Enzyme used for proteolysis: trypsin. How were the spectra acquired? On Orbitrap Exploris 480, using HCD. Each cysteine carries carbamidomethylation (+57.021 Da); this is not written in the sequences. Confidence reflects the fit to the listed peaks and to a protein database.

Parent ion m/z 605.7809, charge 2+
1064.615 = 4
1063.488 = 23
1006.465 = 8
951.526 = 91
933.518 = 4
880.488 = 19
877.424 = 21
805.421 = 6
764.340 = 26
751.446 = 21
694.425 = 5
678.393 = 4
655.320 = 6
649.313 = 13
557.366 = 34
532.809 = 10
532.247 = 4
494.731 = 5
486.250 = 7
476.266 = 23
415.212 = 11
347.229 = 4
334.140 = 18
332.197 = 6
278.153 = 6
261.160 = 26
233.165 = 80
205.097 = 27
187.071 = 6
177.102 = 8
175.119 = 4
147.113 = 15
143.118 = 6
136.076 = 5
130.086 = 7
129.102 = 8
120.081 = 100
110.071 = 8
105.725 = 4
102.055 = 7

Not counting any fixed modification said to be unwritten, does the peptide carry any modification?
Nope.

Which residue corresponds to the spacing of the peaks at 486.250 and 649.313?
The match is tyrosine (Y): gap 163.063, residue mass 163.063.

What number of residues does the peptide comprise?
10 residues.

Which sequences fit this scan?
FGELDYAHMK - 0.99

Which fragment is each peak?
immonium E = 102.055, immonium H = 110.071, immonium F = 120.081, y1-18 = 129.102, y1-17 = 130.086, immonium Y = 136.076, y1 = 147.113, a2 = 177.102, internal GE = 187.071, b2 = 205.097, y2 = 278.153, b3 = 334.140, y3 = 415.212, y4 = 486.250, y8-18(2+) = 494.731, y9(2+) = 532.247, y5 = 649.313, y6 = 764.340, y7 = 877.424, y8 = 1006.465, y9 = 1063.488

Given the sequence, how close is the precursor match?
Taking 605.7817 as the calculated m/z, the error equals -1.3 ppm.

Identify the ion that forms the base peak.
For m/z 120.081, the assignment is immonium F: the immonium ion of phenylalanine.